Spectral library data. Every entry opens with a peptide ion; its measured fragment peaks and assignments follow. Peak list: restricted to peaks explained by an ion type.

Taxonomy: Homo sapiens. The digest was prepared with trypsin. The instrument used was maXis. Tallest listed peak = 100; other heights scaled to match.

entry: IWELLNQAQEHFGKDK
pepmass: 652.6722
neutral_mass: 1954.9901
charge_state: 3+
m/z | Height [%] | Ion
:--- | :--- | :---
272.17 | 5 | a2
288.13 | 2 | WE-CO internal
300.17 | 15 | b2
316.13 | 2 | WE internal
429.21 | 19 | b3
447.25 | 7 | y4
485.74 | 2 | y8-H2O^2+
530.27 | 12 | y9^2+
614.98 | 12 | y15^3+
647.01 | 3 | prec-NH3^3+
764.40 | 5 | y13^2+
860.44 | 6 | y7
913.45 | 7 | y15-NH3^2+
988.48 | 7 | y8
1169.58 | 3 | y10-H2O
1170.55 | 5 | y10-NH3
1187.59 | 20 | y10
1414.71 | 30 | y12
1656.84 | 100 | y14
1825.88 | 10 | y15-NH3
1842.92 | 47 | y15
$$$$
How sure: high

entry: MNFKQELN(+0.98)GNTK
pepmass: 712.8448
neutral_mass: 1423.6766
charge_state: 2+
m/z | Height [%] | Ion
:--- | :--- | :---
393.16 | 1 | b3
419.23 | 3 | y4
521.26 | 2 | b4
534.25 | 6 | y5
649.31 | 5 | b5
776.37 | 1 | y7
778.36 | 1 | b6
887.42 | 1 | y8-NH3
891.43 | 1 | b7
904.43 | 6 | y8
1006.45 | 1 | b8
1179.60 | 5 | y10
1293.64 | 6 | y11
1424.69 | 100 | prec
$$$$
How sure: high

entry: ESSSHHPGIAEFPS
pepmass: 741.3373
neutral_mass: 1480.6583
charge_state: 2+
m/z | Height [%] | Ion
:--- | :--- | :---
203.10 | 3 | y2
350.17 | 5 | y3
502.23 | 5 | b10^2+
510.20 | 3 | b5-H2O
528.21 | 4 | b5
637.27 | 2 | a6
665.27 | 14 | b6
914.41 | 3 | b9-H2O
932.41 | 5 | b9
985.44 | 10 | b10-H2O
1003.45 | 10 | b10
1114.50 | 14 | b11-H2O
1132.50 | 85 | b11
1178.58 | 1 | y11
1261.57 | 25 | b12-H2O
1279.57 | 100 | b12
1481.66 | 68 | prec
$$$$
How sure: high